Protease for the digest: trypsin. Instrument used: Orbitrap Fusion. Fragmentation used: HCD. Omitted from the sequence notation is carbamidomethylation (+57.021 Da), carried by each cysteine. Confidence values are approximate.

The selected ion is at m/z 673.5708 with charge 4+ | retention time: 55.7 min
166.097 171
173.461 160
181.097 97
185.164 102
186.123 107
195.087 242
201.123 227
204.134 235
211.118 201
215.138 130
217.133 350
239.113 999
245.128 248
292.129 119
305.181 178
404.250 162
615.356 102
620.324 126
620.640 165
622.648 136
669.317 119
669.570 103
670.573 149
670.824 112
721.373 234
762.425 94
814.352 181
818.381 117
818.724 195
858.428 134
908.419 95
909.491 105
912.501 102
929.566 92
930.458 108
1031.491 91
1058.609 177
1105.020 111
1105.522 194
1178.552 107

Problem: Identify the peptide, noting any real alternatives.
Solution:
  HTPFFSDYRPQFYFHTTDVTGK	0.99

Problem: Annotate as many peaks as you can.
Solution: 186.12 y2-H2O+, 201.12 internal-VT, 204.13 y2+, 211.12 a2+, 217.13 internal-PF-CO, 239.11 b2+, 245.13 internal-PF, 305.18 y3+, 404.25 y4+, 620.32 y6+, 620.64 y15+++, 669.32 p-NH3++++, 669.57 p-NH3++++ isotope, 721.37 y7+, 814.35 b7-H2O+, 858.43 y8+, 908.42 b14-H2O++, 930.46 y15++, 1031.49 y17++, 1105.02 y18++, 1105.52 y18++ isotope, 1178.55 y19++

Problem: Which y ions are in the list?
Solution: y2, y3, y4, y6, y7, y8, y15, y17, y18 and y19.

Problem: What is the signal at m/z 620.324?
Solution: m/z 620.324 is due to y6+, that is, the last 6 residues (TDVTGK), charge 1+.

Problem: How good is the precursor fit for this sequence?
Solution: With a calculated m/z of 673.5711, the error comes to -0.5 ppm.

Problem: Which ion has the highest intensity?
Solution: The ion observed at m/z 239.113 is b2+. It represents the first 2 residues (HT), charge 1+.